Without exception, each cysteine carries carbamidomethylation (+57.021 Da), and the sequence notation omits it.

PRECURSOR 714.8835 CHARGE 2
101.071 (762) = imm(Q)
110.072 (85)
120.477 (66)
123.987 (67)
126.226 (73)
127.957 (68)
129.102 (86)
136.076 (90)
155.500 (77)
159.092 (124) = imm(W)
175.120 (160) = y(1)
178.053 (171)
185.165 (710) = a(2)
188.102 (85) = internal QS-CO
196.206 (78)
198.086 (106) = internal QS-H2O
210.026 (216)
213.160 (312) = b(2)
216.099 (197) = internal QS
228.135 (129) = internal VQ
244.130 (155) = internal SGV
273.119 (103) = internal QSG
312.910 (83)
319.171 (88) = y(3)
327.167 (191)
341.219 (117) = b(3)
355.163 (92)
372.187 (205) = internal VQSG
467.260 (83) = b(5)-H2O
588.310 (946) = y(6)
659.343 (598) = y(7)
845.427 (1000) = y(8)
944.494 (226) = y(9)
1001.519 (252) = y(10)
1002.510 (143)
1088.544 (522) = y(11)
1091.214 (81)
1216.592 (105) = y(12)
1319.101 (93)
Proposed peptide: LVQSGVWAPTASGR
Estimated probability: 0.99
Modifications: none | Molecular formula: C63H101N19O19 | Theoretical neutral mass: 1427.7521 Da | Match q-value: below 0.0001 | Species: Leishmania tarentolae | Measured neutral mass: 1427.752 Da | Stretches of unproven order: L1-V2, P9-A11, S12-G13

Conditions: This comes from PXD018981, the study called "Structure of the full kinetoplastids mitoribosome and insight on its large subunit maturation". The study's record names Leishmania tarentolae and Trypanosoma cruzi cruzi. Proteolysis: trypsin. Data were collected on Q Exactive.